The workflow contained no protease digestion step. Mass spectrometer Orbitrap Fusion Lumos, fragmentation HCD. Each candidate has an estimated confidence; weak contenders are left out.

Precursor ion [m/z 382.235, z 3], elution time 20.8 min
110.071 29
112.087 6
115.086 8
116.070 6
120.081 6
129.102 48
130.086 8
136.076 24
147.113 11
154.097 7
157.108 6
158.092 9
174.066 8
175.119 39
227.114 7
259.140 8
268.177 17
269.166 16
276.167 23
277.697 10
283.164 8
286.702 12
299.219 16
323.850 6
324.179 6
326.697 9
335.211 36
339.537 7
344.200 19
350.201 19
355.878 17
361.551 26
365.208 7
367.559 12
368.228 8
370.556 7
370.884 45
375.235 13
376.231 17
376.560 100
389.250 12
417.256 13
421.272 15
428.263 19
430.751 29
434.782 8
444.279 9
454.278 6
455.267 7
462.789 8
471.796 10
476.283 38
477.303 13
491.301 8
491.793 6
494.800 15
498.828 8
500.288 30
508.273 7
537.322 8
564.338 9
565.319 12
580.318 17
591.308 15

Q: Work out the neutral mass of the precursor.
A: 1143.683 Da, found by subtracting 1.00728 from the m/z and multiplying the difference by 3.

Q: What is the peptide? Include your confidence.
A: KRLRDSITR - 99%

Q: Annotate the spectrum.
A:
- immonium R-NH3, 112.087
- y_1-H2O, 157.108
- y_1-NH3, 158.092
- y_1, 175.119
- y_2-NH3, 259.140
- b_2-NH3, 268.177
- y_2, 276.167
- b_4^2+, 277.697
- b_5-NH3^2+, 326.697
- b_5^2+, 335.211
- y_8^3+, 339.537
- y_6-H2O^2+, 365.208
- precursor-H2O^3+, 376.231
- precursor-NH3^3+, 376.560
- y_3, 389.250
- y_7^2+, 430.751
- y_4, 476.283
- y_8-NH3^2+, 500.288
- y_5, 591.308